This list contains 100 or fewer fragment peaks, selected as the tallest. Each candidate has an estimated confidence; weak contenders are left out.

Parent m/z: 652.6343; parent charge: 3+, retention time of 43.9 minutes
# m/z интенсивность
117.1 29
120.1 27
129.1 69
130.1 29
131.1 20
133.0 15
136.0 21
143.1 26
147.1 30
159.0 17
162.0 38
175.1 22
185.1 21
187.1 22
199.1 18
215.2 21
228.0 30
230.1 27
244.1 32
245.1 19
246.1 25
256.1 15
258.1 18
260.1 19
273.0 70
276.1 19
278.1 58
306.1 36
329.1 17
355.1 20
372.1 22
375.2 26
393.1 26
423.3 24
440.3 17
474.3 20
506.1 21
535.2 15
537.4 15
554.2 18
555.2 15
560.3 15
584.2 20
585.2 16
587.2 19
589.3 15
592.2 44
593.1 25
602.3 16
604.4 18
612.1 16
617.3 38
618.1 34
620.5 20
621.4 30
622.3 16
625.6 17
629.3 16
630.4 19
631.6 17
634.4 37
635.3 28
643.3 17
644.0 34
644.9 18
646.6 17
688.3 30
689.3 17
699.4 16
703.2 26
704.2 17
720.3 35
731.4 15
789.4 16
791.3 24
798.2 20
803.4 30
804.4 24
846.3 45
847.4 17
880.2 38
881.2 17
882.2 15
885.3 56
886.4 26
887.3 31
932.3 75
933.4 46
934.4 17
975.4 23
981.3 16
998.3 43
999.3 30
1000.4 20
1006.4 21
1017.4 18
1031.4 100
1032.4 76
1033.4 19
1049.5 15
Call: KILNDFDETC(cam)QGC(cam)VEK
Probability correct: 99%
Mods: carbamidomethylation on C10 and carbamidomethylation on C13; Mass error: +2.4 ppm; Backbone bonds with an ion: 12 of 15; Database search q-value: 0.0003; From protein: Mesencephalic astrocyte-derived neurotrophic factor homolog (A0A913X2Y7); Species: Exaiptasia diaphana
Ion assignments:
  129.1 y1-H2O
  846.3 b7
  592.2 y5
  880.2 y7
  720.3 y6
  147.1 y1
  120.1 imm(F)
  375.2 y3
  791.3 b13^2
  975.4 b8
  584.2 b5
  355.1 b3
  276.1 y2
  258.1 y2-H2O
  881.2 y7 M+1
  847.4 b7 M+1
  981.3 y8
  535.2 y4
  731.4 b6

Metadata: Biological source: Exaiptasia diaphana. Conditions of this sample: material: host tissue fraction (symbionts removed). The protease here was trypsin. Instrument used: Orbitrap Fusion Lumos. Fragmentation used: HCD. The fragment scans are low resolution (about ±0.5 m/z).